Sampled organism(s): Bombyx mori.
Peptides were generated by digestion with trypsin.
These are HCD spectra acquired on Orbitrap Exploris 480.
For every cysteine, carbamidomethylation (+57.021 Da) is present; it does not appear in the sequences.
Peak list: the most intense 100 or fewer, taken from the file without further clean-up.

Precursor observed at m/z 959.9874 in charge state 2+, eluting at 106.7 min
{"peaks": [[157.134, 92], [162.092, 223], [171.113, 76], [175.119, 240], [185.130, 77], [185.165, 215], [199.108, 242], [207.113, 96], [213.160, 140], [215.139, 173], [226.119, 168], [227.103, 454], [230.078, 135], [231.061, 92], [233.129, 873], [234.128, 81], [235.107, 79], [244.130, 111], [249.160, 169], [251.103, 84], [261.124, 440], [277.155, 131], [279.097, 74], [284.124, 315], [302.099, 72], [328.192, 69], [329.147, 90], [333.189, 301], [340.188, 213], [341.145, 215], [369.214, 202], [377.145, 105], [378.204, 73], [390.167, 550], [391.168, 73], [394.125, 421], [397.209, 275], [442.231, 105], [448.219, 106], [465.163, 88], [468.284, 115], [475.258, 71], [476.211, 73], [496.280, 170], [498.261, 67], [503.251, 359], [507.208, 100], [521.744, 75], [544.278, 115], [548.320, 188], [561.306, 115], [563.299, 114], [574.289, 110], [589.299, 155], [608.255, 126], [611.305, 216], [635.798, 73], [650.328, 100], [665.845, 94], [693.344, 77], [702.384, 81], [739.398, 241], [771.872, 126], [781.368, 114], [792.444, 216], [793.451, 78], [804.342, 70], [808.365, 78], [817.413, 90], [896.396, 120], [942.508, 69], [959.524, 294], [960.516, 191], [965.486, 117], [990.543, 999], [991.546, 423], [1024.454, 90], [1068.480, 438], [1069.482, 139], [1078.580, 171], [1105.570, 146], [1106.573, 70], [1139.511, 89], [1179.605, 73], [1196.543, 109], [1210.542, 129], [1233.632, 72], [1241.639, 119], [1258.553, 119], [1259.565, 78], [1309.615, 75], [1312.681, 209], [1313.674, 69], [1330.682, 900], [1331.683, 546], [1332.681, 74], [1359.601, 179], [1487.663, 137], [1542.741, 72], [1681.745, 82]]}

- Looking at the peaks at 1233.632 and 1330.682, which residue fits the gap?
  The step is 97.050; proline (P) has residue mass 97.053 and matches it.

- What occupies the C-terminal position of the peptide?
  The residue is arginine (R).

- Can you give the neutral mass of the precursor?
  Multiplying (m/z − 1.00728) by 2 gives a neutral mass of 1917.960 Da.

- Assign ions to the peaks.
  175.119 y1
185.165 a2
213.160 b2
329.147 int VDN
341.145 int PQD
377.145 int DNF
442.231 b4
548.320 y4
561.306 a5
589.299 b5
665.845 y11 2+
792.444 y6
793.451 y6 isotope
990.543 y8
991.546 y8 isotope
1105.570 y9
1106.573 y9 isotope
1233.632 y10
1312.681 y11-H2O
1313.674 y11-H2O isotope
1330.682 y11
1331.683 y11 isotope
1332.681 y11 2nd isotope

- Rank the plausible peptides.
  IVDNFPQDPTPFPYLR (0.99)